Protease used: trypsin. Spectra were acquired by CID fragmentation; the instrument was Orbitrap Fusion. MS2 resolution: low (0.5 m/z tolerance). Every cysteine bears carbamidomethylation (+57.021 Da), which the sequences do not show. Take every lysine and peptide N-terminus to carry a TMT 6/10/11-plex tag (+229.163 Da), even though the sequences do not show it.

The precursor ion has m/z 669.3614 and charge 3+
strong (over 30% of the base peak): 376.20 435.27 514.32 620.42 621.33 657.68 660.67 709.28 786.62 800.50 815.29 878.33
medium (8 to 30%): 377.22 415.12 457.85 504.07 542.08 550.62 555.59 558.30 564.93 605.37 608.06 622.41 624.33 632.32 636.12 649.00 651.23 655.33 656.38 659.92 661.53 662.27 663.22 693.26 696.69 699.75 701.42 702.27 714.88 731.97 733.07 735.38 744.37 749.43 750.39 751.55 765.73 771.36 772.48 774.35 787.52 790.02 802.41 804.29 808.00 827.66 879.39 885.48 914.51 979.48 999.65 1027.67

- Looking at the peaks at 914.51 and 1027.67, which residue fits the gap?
  Observed 113.16, residue mass 113.08, matched to leucine or isoleucine (L/I).

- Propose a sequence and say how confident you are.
  LASWINLTEQWPYR
How sure: near certain

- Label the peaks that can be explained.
  435.27: y3; 786.62: b11++; 620.42: b9-H2O++; 621.33: y4; 514.32: b7++; 878.33: y6; 660.67: y10++; 800.50: b5; 564.93: b8++; 979.48: y7; 879.39: y6 isotope; 772.48: a5; 749.43: y5; 622.41: y4 isotope; 914.51: b6; 1027.67: b7; 750.39: y5 isotope

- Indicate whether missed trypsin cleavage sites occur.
  Missed cleavages: none.